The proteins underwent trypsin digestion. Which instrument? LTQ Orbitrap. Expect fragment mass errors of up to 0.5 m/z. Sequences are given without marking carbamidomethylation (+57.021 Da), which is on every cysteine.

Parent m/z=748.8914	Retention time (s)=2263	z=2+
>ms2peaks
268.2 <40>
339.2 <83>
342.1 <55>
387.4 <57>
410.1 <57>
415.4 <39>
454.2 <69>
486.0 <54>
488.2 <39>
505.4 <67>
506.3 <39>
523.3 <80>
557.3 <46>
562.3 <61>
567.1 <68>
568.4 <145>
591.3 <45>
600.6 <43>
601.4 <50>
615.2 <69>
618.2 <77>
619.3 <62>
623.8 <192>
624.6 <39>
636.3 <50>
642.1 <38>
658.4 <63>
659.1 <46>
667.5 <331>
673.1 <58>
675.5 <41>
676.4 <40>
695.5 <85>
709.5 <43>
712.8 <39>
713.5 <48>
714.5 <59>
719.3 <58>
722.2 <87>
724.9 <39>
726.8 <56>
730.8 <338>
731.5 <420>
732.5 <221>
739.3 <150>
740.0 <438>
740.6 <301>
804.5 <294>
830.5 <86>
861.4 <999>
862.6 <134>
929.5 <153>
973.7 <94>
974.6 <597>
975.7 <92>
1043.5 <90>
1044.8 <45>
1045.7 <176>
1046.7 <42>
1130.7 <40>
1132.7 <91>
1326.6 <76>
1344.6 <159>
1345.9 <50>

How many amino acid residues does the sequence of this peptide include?
Its length is 14 residues.

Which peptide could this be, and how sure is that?
1) YSNSALGHVNSTIK[Label:13C(6)] - very strong

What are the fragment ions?
| m/z | ion |
|---|---|
| 861.4 | y8 |
| 974.6 | y9 |
| 740.0 | p-H2O²⁺ |
| 667.5 | y6 |
| 804.5 | y7 |
| 623.8 | y12²⁺ |
| 1045.7 | y10 |
| 1344.6 | b13 |
| 929.5 | b9 |
| 568.4 | y5 |
| 862.6 | y8 isotope |
| 975.7 | y9 isotope |
| 1132.7 | y11 |
| 1043.5 | b10 |
| 830.5 | b8 |
| 523.3 | b5 |
| 454.2 | y4 |
| 505.4 | b5-H2O |
| 636.3 | b6 |
| 1046.7 | y10 isotope |
| 1130.7 | b11 |